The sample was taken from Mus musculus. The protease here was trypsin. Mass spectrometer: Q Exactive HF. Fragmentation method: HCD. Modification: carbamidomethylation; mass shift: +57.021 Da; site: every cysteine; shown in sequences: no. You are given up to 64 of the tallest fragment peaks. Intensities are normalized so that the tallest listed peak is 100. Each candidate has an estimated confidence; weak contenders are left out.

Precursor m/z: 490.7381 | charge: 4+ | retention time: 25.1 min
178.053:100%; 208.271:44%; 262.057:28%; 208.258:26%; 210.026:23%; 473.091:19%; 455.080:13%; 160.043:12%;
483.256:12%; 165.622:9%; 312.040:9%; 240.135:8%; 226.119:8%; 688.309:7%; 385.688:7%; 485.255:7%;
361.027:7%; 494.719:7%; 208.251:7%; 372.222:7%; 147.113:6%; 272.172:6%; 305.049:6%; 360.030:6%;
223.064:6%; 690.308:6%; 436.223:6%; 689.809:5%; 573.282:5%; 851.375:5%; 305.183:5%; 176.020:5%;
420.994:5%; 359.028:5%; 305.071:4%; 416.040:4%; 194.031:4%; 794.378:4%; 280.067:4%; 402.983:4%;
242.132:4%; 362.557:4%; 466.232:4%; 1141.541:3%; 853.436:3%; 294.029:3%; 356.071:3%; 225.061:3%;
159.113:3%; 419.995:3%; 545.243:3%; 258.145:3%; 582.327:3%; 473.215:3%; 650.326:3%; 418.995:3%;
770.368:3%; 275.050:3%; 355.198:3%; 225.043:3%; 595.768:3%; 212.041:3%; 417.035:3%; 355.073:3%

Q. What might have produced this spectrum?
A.
1) KEPQVSTTTHYN[Deamidated]HMGTK [99%]

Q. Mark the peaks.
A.
mz,ion
147.113,y1
305.183,y3
436.223,y4
573.282,y5
688.309,y6
851.375,y7
494.719,y8^2
545.243,y9^2
595.768,y10^2
689.809,y12^2
258.145,b2
355.198,b3
483.256,b4
242.132,b4^2
582.327,b5
240.135,b2-H2O
466.232,b4-NH3
853.436,b8-H2O
690.308,y12^2 iso1

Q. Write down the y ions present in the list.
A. y1, y3, y4, y5, y6, y7, y8, y9, y10 and y12.